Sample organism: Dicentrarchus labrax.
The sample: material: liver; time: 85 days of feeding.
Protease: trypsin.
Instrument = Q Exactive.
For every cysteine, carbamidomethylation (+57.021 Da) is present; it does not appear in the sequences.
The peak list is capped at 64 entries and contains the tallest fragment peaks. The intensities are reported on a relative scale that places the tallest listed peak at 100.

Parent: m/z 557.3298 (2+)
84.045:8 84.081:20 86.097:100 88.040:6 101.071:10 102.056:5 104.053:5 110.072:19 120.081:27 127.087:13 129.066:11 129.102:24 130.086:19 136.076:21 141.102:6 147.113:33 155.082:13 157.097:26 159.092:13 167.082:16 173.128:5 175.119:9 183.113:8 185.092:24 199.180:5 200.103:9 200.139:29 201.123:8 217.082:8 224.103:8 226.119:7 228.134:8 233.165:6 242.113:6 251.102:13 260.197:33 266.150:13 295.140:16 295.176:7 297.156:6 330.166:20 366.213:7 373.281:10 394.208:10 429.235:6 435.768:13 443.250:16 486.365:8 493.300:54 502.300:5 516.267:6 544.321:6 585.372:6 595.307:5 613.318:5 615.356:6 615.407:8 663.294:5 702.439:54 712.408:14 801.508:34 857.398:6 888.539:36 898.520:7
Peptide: AGPSVSELILK (99%)
Elemental formula: C50H88N12O16
Monoisotopic mass: 1112.6441 Da
Intensity explained: 69%
Cleavages seen: 9 of 10
Observed mass: 1112.645 Da
Annotated peaks:
* 147.11 = y1
* 260.20 = y2
* 373.28 = y3
* 486.37 = y4
* 615.41 = y5
* 702.44 = y6
* 801.51 = y7
* 888.54 = y8
* 493.30 = y9(2+)
* 129.07 = b2
* 226.12 = b3
* 129.10 = y1-18
* 130.09 = y1-17
* 435.77 = y8-18(2+)
* 295.14 = b4-18
* 394.21 = b5-18
* 101.07 = a2
* 127.09 = int. GP-28
* 155.08 = int. GP
* 157.10 = int. PS-28
* 167.08 = int. PS-18
* 185.09 = int. PS
* 217.08 = int. SE
* 224.10 = int. GPS-18
* 242.11 = int. GPS
* 330.17 = int. SEL
* 429.24 = int. VSEL
* 443.25 = int. SELI
* 613.32 = int. PSVSEL
* 84.05 = immonium E-18
* 84.08 = immonium K-17
* 86.10 = immonium L/I
* 102.06 = immonium E